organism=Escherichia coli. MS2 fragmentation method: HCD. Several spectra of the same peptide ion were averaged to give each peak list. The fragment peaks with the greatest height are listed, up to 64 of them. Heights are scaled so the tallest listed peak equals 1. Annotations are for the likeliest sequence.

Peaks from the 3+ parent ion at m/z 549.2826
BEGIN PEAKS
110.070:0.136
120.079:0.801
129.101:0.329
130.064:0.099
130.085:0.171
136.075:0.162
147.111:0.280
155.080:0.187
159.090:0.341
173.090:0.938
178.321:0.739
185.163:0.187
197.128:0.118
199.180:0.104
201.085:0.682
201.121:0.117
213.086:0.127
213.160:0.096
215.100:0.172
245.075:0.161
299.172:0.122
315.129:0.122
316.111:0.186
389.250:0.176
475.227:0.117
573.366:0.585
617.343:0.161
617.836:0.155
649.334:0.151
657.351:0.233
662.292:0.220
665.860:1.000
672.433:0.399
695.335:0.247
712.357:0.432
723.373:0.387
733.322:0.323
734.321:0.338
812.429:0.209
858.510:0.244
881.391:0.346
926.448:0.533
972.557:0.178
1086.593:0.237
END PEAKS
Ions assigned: F immonium = 120.079, y1-H2O+ = 129.101, y1-NH3+ = 130.085, y1+ = 147.111, W immonium = 159.090, a2+ = 173.090, b2+ = 201.085, internal DP = 213.086, internal ED = 245.075, internal ALN = 299.172, b3+ = 316.111, y3+ = 389.250, y5+ = 573.366, y11-NH3++ = 657.351, y11++ = 665.860, y6+ = 672.433, y12++ = 723.373, y7+ = 858.510, y8+ = 972.557, y9+ = 1086.593
ID: AEDPFNNWVALNKK
Probability correct: 0.99
Next best: nothing close
PTMs: none
Monoisotopic mass: 1644.8260 Da
Explained intensity: 58%
Source protein: Small ribosomal subunit protein bS1 (rpsA, P0AG67)
Residues: 437-450
Stretches of unproven order: A1-E2, P4-F5, A10-L11, N12-K13